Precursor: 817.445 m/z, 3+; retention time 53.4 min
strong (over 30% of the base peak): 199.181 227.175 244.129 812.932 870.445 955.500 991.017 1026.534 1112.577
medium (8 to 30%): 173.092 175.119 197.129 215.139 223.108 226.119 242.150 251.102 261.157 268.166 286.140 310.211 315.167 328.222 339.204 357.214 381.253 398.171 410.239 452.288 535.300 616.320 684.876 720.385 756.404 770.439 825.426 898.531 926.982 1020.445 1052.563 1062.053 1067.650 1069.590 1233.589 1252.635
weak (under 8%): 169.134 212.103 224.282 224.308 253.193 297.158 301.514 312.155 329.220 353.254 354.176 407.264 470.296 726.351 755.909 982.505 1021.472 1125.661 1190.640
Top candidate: LLTAAAGLDNAAVAEPSRLPGWTR (0.99)
Mods: none | Chemical formula: C108H176N32O33 | Calculated mass: 2449.3078 Da | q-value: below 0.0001 | Measured neutral mass: 2449.313 Da | Order not fixed by the main ion series: V13-E15, P16-L19, P20-T23
Assignments: 955.500 [y18++], 991.017 [y19++], 1026.534 [y20++], 812.932 [y15++], 199.181 [a2], 870.445 [y16++], 1112.577 [y22++], 227.175 [b2], 244.129 [internal TAA], 310.211 [b3-H2O], 1062.053 [y21++], 173.092 [internal TA], 357.214 [internal LTAA], 535.300 [y9++], 926.982 [y17++], 226.119 [internal TAA-H2O], 328.222 [b3], 175.119 [y1], 381.253 [b4-H2O], 268.166 [internal LPG], 315.167 [internal TAAA], 1052.563 [y9-NH3], 616.320 [y5], 197.129 [internal LT-H2O], 452.288 [b5-H2O], 720.385 [y13++], 1069.590 [y9], 242.150 [internal AGL], 215.139 [internal LT], 684.876 [y12++], 286.140 [internal GLD], 756.404 [y14++ isotope], 1252.635 [y11-NH3], 755.909 [y14++], 982.505 [y19-NH3++], 470.296 [b5]

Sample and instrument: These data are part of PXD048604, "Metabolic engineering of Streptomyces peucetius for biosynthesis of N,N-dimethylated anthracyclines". Species: Streptomyces peucetius subsp. caesius. Digestion was done with trypsin. Fragment spectra were generated by HCD and measured on Q Exactive HF.